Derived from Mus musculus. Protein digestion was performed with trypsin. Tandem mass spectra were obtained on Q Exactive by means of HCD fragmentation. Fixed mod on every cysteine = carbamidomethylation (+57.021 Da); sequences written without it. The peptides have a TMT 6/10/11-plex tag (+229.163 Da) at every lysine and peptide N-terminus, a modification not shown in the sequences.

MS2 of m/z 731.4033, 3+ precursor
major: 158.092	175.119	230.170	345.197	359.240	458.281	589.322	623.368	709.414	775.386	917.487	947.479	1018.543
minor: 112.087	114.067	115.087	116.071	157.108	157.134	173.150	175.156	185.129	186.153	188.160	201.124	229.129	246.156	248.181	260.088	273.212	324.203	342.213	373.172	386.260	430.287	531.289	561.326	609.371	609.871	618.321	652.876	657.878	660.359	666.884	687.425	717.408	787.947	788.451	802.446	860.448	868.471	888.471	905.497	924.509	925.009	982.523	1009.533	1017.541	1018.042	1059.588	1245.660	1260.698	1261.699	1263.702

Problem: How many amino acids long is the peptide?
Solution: Number of residues: 16.

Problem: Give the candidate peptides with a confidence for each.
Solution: DLMADLKSEISGDLAR
How sure: 99%

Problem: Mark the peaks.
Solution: 175.119 y1 +R | 246.156 y2 +A | 359.240 y3 +L | 531.289 y5 +GD | 618.321 y6 +S | 860.448 y8 +EI | 947.479 y9 +S | 652.876 y10 2+ +K | 709.414 y11 2+ +L | 802.446 y13 2+ +AD | 924.509 y15 2+ +LM | 345.197 b1 +D | 458.281 b2 +L | 589.322 b3 +M | 660.359 b4 +A | 775.386 b5 +D | 888.471 b6 +L | 623.368 b7 2+ +K | 666.884 b8 2+ +S | 787.947 b10 2+ +EI | 917.487 b13 2+ +SGD | 157.108 y1-H2O | 158.092 y1-NH3 | 229.129 y2-NH3 | 342.213 y3-NH3 | 657.878 b8-H2O 2+ | 430.287 a2 | 561.326 a3 | 157.134 internal-LA-CO | 185.129 internal-LA | 201.124 internal-IS | 260.088 internal-SGD | 373.172 internal-ISGD | 687.425 internal-LKSE | 112.087 immonium R-NH3 | 230.170 intact tag | 788.451 b10 2+ 13C | 925.009 y15 2+ 13C

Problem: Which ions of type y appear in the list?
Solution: y1, y2, y3, y5, y6, y8, y9, y10, y11, y13 and y15.